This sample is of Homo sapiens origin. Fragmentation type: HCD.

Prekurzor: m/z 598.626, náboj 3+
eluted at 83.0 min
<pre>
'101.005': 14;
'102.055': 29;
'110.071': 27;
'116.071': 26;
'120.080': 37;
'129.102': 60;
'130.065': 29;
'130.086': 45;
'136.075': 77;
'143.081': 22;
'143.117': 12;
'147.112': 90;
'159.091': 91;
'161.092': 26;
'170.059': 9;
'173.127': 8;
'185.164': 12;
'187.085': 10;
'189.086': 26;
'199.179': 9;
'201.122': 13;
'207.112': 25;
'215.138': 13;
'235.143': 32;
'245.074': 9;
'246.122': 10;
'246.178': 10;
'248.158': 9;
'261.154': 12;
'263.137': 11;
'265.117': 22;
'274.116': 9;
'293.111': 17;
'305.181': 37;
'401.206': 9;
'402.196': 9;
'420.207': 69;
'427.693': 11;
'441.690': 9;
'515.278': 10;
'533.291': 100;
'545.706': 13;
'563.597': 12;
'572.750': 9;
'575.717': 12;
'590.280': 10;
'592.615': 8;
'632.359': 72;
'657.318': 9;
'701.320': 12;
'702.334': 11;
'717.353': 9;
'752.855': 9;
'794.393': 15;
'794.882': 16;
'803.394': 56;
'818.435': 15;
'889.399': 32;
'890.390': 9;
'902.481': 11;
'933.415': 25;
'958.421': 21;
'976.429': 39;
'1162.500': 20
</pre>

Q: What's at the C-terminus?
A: K, that is, lysine.

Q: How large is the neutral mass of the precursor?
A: M = (m/z − 1.00728) × 3 = 1792.856 Da.

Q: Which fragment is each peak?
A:
  147.112 y1 +K
  248.158 y2 +T
  305.181 y3 +G
  420.207 y4 +N[Deamidated]
  533.291 y5 +L
  632.359 y6 +V
  818.435 y7 +W
  803.394 y15++
  189.086 b2 +ST
  717.353 b7
  889.399 b9 +GD
  976.429 b10 +S
  1162.500 b11 +W
  129.102 y1-H2O
  130.086 y1-NH3
  116.071 y2-NH3++
  402.196 y4-H2O
  515.278 y5-H2O
  401.206 y7-NH3++
  794.393 y15-H2O++
  794.882 y15-NH3++
  958.421 b10-H2O
  572.750 b11-H2O++
  161.092 a2
  246.122 int SW-CO
  274.116 int SW
  102.055 imm. E
  159.091 imm. W

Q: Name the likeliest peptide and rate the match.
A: STTARAEGDSWVLN[Deamidated]GTK - 99%

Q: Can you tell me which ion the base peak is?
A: Peak at m/z 533.291, assigned y5: the last 5 residues (LNGTK), charge 1+.

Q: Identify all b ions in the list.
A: b2, b7, b9, b10 and b11.

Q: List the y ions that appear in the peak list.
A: y1, y2, y3, y4, y5, y6, y7 and y15.

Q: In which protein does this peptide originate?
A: Short-chain specific acyl-CoA dehydrogenase, mitochondrial (ACADS, P16219), residues 167 to 183.